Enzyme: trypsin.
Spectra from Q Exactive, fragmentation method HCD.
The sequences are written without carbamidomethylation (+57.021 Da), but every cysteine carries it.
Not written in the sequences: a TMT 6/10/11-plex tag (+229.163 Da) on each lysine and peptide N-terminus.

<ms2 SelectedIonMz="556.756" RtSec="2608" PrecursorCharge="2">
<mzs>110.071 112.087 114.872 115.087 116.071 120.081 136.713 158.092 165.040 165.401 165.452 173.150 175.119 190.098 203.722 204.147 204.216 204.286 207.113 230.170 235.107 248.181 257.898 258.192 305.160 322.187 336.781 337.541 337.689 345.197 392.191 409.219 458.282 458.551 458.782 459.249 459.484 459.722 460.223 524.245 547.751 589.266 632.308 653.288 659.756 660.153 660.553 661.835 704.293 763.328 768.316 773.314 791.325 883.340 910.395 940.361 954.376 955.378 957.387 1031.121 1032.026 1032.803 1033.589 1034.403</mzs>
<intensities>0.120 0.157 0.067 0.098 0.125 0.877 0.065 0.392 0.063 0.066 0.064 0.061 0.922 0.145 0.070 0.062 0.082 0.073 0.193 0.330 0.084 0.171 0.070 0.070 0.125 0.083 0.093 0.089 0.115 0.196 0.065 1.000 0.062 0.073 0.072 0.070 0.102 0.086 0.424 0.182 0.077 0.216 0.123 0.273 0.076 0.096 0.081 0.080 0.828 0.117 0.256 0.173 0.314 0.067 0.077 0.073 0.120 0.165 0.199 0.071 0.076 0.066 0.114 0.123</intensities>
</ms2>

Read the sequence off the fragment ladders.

The precursor appears at m/z 556.756 with charge 2+; its neutral mass is 1111.497 Da.

y series, read from the C-terminus, beginning at water plus a proton (19.018):
y1 175.119: +156.101 = R
y2 322.187: +147.068 = F
y3 409.219: +87.032 = S
y4 524.245: +115.026 = D
y5 653.288: +129.043 = E
y6 768.316: +115.028 = D
Last y ion to whole peptide (MH+): 344.19 = D with the terminal +229.16

The b ladder begins at 1.007 (a proton) and is read from the N-terminus:
b1 345.197: +344.190 = D with the terminal +229.16
b2 460.223: +115.026 = D
b3 589.266: +129.043 = E
b4 704.293: +115.027 = D
b5 791.325: +87.032 = S
(MH+ - H2O) less the final b ion: 303.17 = a gap consistent with F + R

Matched to DDEDSFR, 1111.498 Da calc.

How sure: firm, 99%
Annotation: 112.087 imm. R-NH3 | 120.081 imm. F | 158.092 y1-NH3 | 175.119 y1 | 207.113 SF-CO internal | 230.170 intact tag | 235.107 SF internal | 305.160 y2-NH3 | 322.187 y2 | 345.197 b1 | 392.191 y3-NH3 | 409.219 y3 | 460.223 b2 | 524.245 y4 | 547.751 precursor-H2O++ | 589.266 b3 | 653.288 y5 | 704.293 b4 | 763.328 a5 | 768.316 y6 | 773.314 b5-H2O | 791.325 b5